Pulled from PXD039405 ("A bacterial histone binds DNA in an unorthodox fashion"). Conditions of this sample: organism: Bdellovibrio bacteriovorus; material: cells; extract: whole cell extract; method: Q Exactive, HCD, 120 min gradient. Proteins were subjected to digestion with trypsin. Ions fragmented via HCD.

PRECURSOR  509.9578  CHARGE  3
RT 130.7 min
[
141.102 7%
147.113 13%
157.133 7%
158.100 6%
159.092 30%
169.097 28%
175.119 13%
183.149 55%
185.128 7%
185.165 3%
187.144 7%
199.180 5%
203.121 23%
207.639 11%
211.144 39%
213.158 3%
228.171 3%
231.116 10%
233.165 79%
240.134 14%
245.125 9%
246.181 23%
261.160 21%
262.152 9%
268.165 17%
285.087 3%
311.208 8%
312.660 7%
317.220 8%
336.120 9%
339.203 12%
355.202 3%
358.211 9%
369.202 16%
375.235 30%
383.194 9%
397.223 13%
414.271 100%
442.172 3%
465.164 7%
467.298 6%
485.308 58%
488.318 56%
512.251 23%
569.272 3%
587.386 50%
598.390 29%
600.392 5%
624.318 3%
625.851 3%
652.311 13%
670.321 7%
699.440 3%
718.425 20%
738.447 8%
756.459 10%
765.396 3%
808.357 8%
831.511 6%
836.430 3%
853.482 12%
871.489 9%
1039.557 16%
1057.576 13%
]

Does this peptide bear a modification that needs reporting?
None to report.

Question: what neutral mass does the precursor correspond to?
1526.852 Da, where the mass equals 3 times (m/z − 1.00728).

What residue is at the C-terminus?
That is lysine (K).

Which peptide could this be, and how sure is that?
FLPLWDGTIAPAVK
Estimated confidence: high, 99%

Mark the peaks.
141.102 internal-AP-CO, 147.113 y1, 157.133 internal-IA-CO, 159.092 immonium W, 169.097 internal-AP, 183.149 internal-LP-CO, 185.128 internal-IA, 207.639 y4 2+, 211.144 internal-LP, 228.171 y2-H2O, 233.165 a2, 240.134 internal-APA, 246.181 y2, 261.160 b2, 268.165 internal-PAV, 317.220 y3, 339.203 internal-APAV, 358.211 b3, 397.223 internal-PLW, 414.271 y4, 485.308 y5, 512.251 internal-PLWD, 569.272 internal-PLWDG, 598.390 y6, 670.321 internal-PLWDGT, 699.440 y7, 738.447 y8-H2O, 756.459 y8, 853.482 y9-H2O, 871.489 y9, 1039.557 y10-H2O, 1057.576 y10

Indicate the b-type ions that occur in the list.
b2 and b3.

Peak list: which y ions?
y1, y2, y3, y4, y5, y6, y7, y8, y9 and y10.

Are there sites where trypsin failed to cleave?
No, none.